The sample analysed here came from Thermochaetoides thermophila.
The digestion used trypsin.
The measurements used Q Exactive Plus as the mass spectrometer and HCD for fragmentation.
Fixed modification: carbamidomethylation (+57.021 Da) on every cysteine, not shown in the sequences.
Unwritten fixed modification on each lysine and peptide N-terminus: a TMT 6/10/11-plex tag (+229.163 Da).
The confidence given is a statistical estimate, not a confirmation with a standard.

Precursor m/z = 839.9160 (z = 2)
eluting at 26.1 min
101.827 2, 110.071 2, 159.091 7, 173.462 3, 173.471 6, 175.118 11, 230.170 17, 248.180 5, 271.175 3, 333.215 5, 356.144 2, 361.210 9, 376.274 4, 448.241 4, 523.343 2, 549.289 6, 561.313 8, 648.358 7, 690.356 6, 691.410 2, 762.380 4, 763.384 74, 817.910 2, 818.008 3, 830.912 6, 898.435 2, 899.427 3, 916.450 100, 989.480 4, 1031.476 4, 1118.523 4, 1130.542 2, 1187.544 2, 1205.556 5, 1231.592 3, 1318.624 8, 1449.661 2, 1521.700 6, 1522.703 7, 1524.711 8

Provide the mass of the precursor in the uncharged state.
Using (m/z − 1.00728) × 2, the mass is 1677.817 Da.

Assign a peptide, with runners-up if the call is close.
MSTVDPEESWLR, 0.99

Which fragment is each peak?
159.091 (Imm-W) | 175.118 (y1) | 230.170 (tag ion) | 271.175 (y2-NH3) | 333.215 (a1) | 356.144 (PEE internal) | 361.210 (b1) | 448.241 (b2) | 549.289 (b3) | 561.313 (y4) | 648.358 (b4) | 690.356 (y5) | 763.384 (b5) | 830.912 (prec-H2O++) | 898.435 (y7-H2O) | 899.427 (y7-NH3) | 916.450 (y7) | 989.480 (b7) | 1031.476 (y8) | 1118.523 (b8) | 1130.542 (y9) | 1187.544 (b9-H2O) | 1205.556 (b9) | 1231.592 (y10) | 1318.624 (y11)